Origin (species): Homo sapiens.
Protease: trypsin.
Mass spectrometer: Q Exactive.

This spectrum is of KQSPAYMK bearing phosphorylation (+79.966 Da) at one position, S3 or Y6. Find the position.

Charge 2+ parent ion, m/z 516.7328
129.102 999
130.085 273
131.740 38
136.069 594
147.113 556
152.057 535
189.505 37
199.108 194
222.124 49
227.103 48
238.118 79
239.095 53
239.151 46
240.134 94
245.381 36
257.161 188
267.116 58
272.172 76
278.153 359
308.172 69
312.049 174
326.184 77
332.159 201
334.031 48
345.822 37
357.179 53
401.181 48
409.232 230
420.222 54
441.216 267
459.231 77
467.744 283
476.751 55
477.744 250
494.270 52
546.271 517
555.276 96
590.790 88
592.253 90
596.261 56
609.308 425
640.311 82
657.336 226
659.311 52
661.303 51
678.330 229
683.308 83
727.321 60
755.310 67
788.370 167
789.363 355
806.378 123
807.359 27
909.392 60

The evidence from y3 at 441.216, b5 at 592.253 and y5 at 609.308 fits S3 and not Y6. Result: site S3, KQS(+79.97)PAYMK.

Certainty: 0.99
Interpreted peaks: y1-H2O at 129.102 | y1-NH3 at 130.085 | y1 at 147.113 | b2-H2O at 239.151 | b2-NH3 at 240.134 | b2 at 257.161 | y2 at 278.153 | b3-H3PO4 at 326.184 | int. PAY at 332.159 | y3 at 441.216 | precursor-H3PO4(2+) at 467.744 | b5-H3PO4 at 494.270 | b5 at 592.253 | y5 at 609.308 | b6-H3PO4 at 657.336 | y6-H3PO4 at 678.330 | a6 at 727.321 | b6 at 755.310 | b7-H3PO4 at 788.370